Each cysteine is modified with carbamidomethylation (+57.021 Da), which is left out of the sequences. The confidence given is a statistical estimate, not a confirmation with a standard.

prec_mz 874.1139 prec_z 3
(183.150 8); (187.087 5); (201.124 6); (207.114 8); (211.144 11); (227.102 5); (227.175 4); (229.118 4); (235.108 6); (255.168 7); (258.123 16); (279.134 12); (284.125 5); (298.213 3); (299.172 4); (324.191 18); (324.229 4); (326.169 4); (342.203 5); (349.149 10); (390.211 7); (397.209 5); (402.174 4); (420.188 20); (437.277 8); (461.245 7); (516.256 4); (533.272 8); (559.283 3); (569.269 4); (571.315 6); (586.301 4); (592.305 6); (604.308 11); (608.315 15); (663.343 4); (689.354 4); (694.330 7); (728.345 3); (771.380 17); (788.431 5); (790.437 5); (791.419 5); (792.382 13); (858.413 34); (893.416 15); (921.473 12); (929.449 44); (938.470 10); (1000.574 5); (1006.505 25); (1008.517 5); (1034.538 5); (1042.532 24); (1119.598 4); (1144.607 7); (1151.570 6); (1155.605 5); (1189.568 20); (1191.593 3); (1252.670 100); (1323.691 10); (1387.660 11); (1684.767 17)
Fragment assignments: y3+ +SQR = 390.211; y4+ +A = 461.245; y5+ +F = 608.315; y6+ +Y = 771.380; y7+ +S = 858.413; y8+ +A = 929.449; y9+ +L = 1042.532; y10+ +L = 1155.605; y11+ +P = 1252.670; b2+ +SF = 235.108; b3+ +N = 349.149; b4+ +A = 420.188; b5+ +I = 533.272; b6+ +A = 604.308; b8+ +LA = 788.431; b4-H2O+ = 402.174; b6-H2O+ = 586.301; a2+ = 207.114; int. PL-CO = 183.150; int. PL = 211.144; int. LL = 227.175; int. IAL = 298.213; int. NAI = 299.172; int. PLL = 324.229
Proposed peptide: SFNAIALAYMNTAPLLASYFASQR
Estimated confidence: confident, 99%
PTMs: none
Chemical formula: C120H182N30O34S
Monoisotopic mass: 2619.3155 Da
Precursor error: +1.6 ppm
Matched intensity: 53%
Bond coverage: 15 of 23
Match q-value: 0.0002
Protein: J domain-containing protein (SMACR_02255, A0A8S8ZEA3)
Residues: 348-371
Organism: Sordaria macrospora
Neutral mass: 2619.320 Da
Stretches of unproven order: S1-F2, L7-A8, Y9-A13, S22-R24

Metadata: This sample is of Sordaria macrospora origin. The sample: material: mycelium; medium: biomalt maize medium (BMM), liquid; time: 3 days growth; extract: anti-TagRFP-T pulldown, in-gel tryptic digest. Protease for the digest: trypsin. Data acquired on Q Exactive HF. The peak lists were processed by MaxQuant, which moves fragments of known charge to their 1+ m/z.